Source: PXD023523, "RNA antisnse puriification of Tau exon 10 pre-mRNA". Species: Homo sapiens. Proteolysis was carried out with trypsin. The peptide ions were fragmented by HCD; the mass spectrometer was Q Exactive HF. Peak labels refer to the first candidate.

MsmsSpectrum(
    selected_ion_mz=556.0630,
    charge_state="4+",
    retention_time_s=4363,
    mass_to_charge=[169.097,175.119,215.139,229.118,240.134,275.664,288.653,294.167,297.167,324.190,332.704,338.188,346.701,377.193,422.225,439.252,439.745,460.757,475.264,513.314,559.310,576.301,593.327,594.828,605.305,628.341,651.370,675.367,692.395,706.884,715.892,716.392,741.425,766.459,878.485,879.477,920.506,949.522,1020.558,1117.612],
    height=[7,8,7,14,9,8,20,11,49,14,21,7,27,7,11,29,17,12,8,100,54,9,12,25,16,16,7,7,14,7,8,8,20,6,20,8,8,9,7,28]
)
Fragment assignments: 175.119 y1 | 513.314 y4 | 628.341 y5 | 741.425 y6 | 878.485 y7 | 439.745 y7²⁺ | 949.522 y8 | 475.264 y8²⁺ | 1020.558 y9 | 1117.612 y10 | 559.310 y10²⁺ | 594.828 y11²⁺ | 651.370 y12²⁺ | 715.892 y13²⁺ | 294.167 b2 | 422.225 b3 | 593.327 b4 | 297.167 b4²⁺ | 692.395 b5 | 346.701 b5²⁺ | 920.506 b7 | 460.757 b7²⁺ | 706.884 y13-H2O²⁺ | 576.301 b4-NH3 | 288.653 b4-NH3²⁺ | 675.367 b5-NH3 | 338.188 b5-NH3²⁺ | 169.097 internal-AP | 229.118 internal-VE | 240.134 internal-APA | 377.193 internal-PAAH | 605.305 internal-PAAHLD | 716.392 y13²⁺ isotope
Putative peptide: RHQK[Carbamyl]VVEIAPAAHLDPQLR
How sure: 0.90
Alternative assignments: none in contention
Modifications: carbamylation on K4
Theoretical neutral mass: 2220.2240 Da
Explained intensity: 86%
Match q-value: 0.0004
Protein match: Pyruvate carboxylase, mitochondrial (PC, P11498)
Location: 270-288
Species: Homo sapiens
Order taken from the database: R1-H2, P16-L18